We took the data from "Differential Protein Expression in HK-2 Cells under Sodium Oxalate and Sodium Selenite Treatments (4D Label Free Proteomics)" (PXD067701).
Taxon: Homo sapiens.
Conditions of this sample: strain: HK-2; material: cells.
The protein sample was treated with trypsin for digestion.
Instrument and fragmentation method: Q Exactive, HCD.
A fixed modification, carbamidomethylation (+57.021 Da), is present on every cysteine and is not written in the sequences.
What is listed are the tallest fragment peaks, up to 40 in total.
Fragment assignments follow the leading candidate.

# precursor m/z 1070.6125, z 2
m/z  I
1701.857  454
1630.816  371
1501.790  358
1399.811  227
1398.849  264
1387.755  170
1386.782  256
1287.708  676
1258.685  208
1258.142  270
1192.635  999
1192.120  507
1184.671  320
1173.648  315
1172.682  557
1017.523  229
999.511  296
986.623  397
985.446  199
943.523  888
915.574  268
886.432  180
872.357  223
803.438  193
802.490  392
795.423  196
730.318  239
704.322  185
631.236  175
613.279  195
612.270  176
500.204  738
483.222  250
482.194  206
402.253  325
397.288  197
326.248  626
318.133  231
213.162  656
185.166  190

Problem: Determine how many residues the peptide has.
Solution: Peptide length = 20 residues.

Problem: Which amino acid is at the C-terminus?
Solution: Arginine, i.e. R.

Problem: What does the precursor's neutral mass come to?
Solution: Mass (neutral) 2139.210 Da, computed as (m/z − 1.00728) × 2.

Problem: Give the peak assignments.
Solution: [(402.253, "y3"), (802.490, "y7"), (915.574, "y8"), (986.623, "y9"), (1172.682, "y11"), (1287.708, "y12"), (1386.782, "y13"), (1501.790, "y14"), (213.162, "b2"), (326.248, "b3"), (185.166, "a2"), (397.288, "internal VIIA")]

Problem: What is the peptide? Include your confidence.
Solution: LVIIAEDVDGEALSTLVLNR, secure, 98%

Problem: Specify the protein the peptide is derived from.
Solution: 60 kDa heat shock protein, mitochondrial (HSPD1, P10809), residues 271 to 290.

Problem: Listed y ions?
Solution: y3, y7, y8, y9, y11, y12, y13 and y14.